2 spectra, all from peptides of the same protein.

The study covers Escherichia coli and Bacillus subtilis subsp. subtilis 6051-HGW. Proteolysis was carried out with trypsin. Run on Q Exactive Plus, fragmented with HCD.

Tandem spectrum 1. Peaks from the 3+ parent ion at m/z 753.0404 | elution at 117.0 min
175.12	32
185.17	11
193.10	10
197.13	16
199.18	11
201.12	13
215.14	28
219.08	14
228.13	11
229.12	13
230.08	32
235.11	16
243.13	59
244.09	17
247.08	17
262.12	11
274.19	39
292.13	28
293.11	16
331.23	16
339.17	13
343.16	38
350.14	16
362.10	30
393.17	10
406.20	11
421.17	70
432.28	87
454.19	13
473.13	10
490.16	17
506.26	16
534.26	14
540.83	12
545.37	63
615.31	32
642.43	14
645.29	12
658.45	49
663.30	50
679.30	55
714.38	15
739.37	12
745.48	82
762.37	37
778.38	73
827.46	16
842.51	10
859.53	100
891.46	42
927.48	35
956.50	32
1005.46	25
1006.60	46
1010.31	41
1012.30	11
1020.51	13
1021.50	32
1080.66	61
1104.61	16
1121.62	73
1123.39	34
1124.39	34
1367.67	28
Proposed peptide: AGYEIEVQDMDFNSLITALK
Probability correct: 99%
Other contenders: -
Peak labels:
ion	m/z
internal-IT-H2O	197.13
internal-SL	201.12
internal-IT	215.14
internal-DM-CO	219.08
internal-VQ	228.13
internal-EV	229.12
internal-EI	243.13
internal-QD	244.09
internal-DM	247.08
internal-FN	262.12
b3	292.13
internal-YE	293.11
y3	331.23
internal-VQD	343.16
internal-GYE	350.14
internal-DMD	362.10
a4	393.17
internal-YEI	406.20
b4	421.17
y4	432.28
internal-QDMD	490.16
a5	506.26
b5	534.26
y5	545.37
b6-H2O	645.29
y6	658.45
b6	663.30
y13-H2O²⁺	739.37
y7	745.48
b7	762.37
y8-NH3	842.51
y8	859.53
b9	1005.46
y9	1006.60
y10-NH3	1104.61
y10	1121.62
y12	1367.67
Likely interfering peptide: C[Carbamidomethyl]DM[Oxidation]VDDEELLELVEM[Oxidation]EVR, 3+, precursor 752.66. Ions: y1 175.12, y2 274.19, y5 679.30, y6 778.38, y7 891.46, b8 1010.31, y8 1020.51, b9 1123.39

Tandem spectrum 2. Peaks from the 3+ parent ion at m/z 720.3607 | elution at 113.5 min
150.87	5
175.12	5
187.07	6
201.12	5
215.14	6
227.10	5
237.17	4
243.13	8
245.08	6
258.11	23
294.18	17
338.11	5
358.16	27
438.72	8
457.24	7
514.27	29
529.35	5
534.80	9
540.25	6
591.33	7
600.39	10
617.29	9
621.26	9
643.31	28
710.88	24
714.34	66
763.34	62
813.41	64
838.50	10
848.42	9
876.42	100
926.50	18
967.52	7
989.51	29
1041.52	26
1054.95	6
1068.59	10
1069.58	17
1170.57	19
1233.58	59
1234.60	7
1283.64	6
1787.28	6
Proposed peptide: SDRFDAAIIEDIVAEGYFK
Probability correct: 99%
Other contenders: -
Peak labels:
ion	m/z
internal-DA	187.07
internal-IE-CO	215.14
internal-IE	243.13
internal-ED	245.08
internal-DAA	258.11
y2	294.18
internal-IED	358.16
b8²⁺	438.72
y3	457.24
y4	514.27
b11²⁺	617.29
b5	621.26
y5	643.31
y6	714.34
b7	763.34
y7	813.41
a8	848.42
b8	876.42
y8	926.50
b9	989.51
y9	1041.52
y10	1170.57
b11	1233.58
y11	1283.64

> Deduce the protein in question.
Arginine-binding extracellular protein ArtP (artP, P54535, Bacillus subtilis).

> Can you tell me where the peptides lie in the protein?
AGYEIEVQDMDFNSLITALK (68-87), SDRFDAAIIEDIVAEGYFK (178-196).

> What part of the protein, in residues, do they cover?
39 of 255 residues (15%).